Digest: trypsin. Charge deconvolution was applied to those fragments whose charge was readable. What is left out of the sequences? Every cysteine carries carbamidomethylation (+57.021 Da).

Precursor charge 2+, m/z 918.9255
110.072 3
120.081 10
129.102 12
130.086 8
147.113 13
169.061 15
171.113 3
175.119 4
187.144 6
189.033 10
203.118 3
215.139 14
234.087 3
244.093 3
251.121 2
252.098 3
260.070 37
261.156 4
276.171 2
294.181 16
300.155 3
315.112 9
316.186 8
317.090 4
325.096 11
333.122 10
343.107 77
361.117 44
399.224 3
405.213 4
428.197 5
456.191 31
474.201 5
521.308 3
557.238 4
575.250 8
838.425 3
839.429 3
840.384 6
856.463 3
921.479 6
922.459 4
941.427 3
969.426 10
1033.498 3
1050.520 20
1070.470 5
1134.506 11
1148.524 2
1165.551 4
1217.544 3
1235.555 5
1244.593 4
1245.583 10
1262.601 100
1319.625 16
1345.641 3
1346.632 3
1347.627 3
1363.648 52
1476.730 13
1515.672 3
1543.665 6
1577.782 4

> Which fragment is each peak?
[(147.113, "y1"), (294.181, "y2"), (921.479, "y7"), (1050.520, "y8"), (1165.551, "y9"), (1262.601, "y10"), (1363.648, "y11"), (1476.730, "y12"), (1577.782, "y13"), (189.033, "b1"), (260.070, "b2"), (361.117, "b3"), (474.201, "b4"), (575.250, "b5"), (1543.665, "b13"), (129.102, "y1-H2O"), (130.086, "y1-NH3"), (276.171, "y2-H2O"), (405.213, "y3-H2O"), (1033.498, "y8-NH3"), (1148.524, "y9-NH3"), (1244.593, "y10-H2O"), (1245.583, "y10-NH3"), (1345.641, "y11-H2O"), (1346.632, "y11-NH3"), (343.107, "b3-H2O"), (456.191, "b4-H2O"), (557.238, "b5-H2O"), (333.122, "a3"), (1515.672, "a13"), (187.144, "internal TI-CO"), (215.139, "internal TI"), (244.093, "internal EN"), (316.186, "internal TIT"), (120.081, "imm. F"), (1347.627, "y11-NH3 iso1")]

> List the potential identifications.
1. (fo)-CATITPDENRVEEFK (prob. 90%)

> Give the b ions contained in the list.
b1, b2, b3, b4, b5 and b13.

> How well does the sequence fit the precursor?
Using the theoretical m/z of 918.9253, one obtains an error of +0.3 ppm.

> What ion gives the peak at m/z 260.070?
The peak at m/z 260.070 comes from b2, that is, the first 2 residues (CA), charge 1+.

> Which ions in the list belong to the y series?
y1, y2, y7, y8, y9, y10, y11, y12 and y13.